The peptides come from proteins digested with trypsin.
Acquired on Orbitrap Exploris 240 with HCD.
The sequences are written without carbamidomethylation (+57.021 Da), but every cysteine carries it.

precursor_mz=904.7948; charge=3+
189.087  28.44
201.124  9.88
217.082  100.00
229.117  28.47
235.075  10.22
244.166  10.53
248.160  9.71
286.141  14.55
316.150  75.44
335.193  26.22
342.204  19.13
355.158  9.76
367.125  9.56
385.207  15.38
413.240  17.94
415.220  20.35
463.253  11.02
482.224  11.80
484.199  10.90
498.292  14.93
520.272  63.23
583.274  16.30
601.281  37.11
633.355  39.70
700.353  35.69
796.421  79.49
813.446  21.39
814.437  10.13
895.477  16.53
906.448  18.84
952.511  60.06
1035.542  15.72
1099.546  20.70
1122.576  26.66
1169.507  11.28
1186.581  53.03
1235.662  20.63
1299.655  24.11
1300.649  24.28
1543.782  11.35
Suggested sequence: SEVVEGVIVEEGSVISM(ox)GVYLGQSTK
Probability correct: 0.99
Next best: none close
Mods: oxidation on M17 | Monoisotopic mass: 2711.3575 Da | Matched intensity: 84% | Cleavages seen: 15 of 25 | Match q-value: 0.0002 | Observed mass: 2711.363 Da | Stretches of unproven order: S1-E2, E5-G6, I8-V14, G18-V19, T25-K26
Peak annotations: 217.082 [b2] | 796.421 [y7] | 316.150 [b3] | 520.272 [y5] | 952.511 [y9] | 1186.581 [y11] | 633.355 [y6] | 601.281 [b6] | 700.353 [b7] | 229.117 [int EV] | 189.087 [a2] | 1122.576 [y11-64] | 335.193 [y3] | 1300.649 [y12 iso1] | 1299.655 [y12] | 1099.546 [y10] | 1235.662 [y12-64] | 415.220 [b4] | 342.204 [int IVE] | 583.274 [b6-18] | 1035.542 [y10-64] | 385.207 [int VVEG] | 286.141 [int VEG] | 463.253 [y4] | 235.075 [int SM(ox)] | 201.124 [int IS] | 248.160 [y2]